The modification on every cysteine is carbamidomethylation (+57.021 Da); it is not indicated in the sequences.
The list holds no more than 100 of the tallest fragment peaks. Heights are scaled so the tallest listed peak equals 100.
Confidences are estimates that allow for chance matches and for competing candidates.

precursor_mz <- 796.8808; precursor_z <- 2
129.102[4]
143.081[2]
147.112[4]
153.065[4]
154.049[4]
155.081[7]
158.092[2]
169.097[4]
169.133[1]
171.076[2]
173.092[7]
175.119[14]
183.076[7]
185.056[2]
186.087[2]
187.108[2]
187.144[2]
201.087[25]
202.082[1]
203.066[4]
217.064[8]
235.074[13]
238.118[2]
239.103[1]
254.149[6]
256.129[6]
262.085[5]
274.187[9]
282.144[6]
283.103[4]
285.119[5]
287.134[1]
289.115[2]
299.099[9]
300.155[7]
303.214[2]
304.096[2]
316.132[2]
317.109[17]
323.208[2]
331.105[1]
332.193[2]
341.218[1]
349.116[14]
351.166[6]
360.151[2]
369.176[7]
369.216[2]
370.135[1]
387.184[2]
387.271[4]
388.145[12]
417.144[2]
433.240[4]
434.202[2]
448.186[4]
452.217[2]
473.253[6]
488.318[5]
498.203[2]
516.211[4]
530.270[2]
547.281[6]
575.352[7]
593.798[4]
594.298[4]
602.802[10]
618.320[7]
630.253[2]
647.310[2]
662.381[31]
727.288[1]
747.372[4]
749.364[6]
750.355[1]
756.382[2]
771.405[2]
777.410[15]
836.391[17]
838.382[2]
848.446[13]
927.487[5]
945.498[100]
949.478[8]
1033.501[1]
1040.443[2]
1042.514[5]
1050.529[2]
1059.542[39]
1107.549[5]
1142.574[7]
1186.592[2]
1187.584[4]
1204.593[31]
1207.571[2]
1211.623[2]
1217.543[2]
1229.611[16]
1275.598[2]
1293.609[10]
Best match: EAVSM(ox)NPADSSTIVR (confidence 0.99)
Theoretical neutral mass: 1591.7512 Da
Bond coverage: 13 of 14
From protein: Peptidase S9 prolyl oligopeptidase catalytic domain-containing protein (PANT1444_LOCUS16747, A0A7S0HU05)
Protein positions: 126-140
Measured neutral mass: 1591.747 Da
Order not fixed by the main ion series: E1-A2
Matched peaks:
- y1-NH3, 158.092
- internal PA, 169.097
- a2, 173.092
- y1, 175.119
- b2-H2O, 183.076
- internal DS-H2O, 185.056
- internal VS, 187.108
- b2, 201.087
- internal DS, 203.066
- internal SM(ox)-H2O, 217.064
- internal SM(ox), 235.074
- internal M(ox)N, 262.085
- y2, 274.187
- b3-H2O, 282.144
- b3, 300.155
- internal SM(ox)N-H2O, 331.105
- internal SM(ox)N, 349.116
- b4-H2O, 369.176
- b4, 387.184
- y3, 387.271
- internal VSM(ox)N, 448.186
- y9++, 473.253
- y4, 488.318
- b5-H2O, 516.211
- y10++, 530.270
- y5, 575.352
- b6-H2O, 630.253
- y12++, 647.310
- y6, 662.381
- y7, 777.410
- y8, 848.446
- y9-H2O, 927.487
- y9, 945.498
- y10-NH3, 1042.514
- y10, 1059.542
- y11-CH4SO, 1142.574
- y12-CH4SO, 1229.611
- y12-H2O, 1275.598
- y12, 1293.609

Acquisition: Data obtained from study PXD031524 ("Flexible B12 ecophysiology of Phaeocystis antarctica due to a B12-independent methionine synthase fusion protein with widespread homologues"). Sample: Phaeocystis antarctica. Protease: trypsin. Instrument of acquisition: Q Exactive.